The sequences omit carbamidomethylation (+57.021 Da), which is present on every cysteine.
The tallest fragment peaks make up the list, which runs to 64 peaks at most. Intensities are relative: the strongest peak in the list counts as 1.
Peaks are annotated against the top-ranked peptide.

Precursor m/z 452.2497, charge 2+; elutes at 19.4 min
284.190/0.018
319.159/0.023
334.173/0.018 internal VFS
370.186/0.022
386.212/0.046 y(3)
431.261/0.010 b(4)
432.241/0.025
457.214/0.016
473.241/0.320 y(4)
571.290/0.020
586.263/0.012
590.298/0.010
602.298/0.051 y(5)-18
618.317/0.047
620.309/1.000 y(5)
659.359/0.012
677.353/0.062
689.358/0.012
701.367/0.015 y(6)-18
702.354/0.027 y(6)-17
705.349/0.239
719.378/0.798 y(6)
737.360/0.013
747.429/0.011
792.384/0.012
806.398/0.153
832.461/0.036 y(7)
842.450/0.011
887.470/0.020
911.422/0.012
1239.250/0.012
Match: ALVFSPNR [0.99]
Modified residues: none; Formula: C41H66N12O11; Error: -13.9 ppm; Cleavages seen: 5 of 7; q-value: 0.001; Species: Periconia digitata; Termini: one end was not made by the enzyme

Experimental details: Organism(s): Periconia digitata. Sample conditions: strain: Y3 (CNCM I-4278); material: mycelium. Protein cleavage by trypsin. The peptides were measured on timsTOF Pro.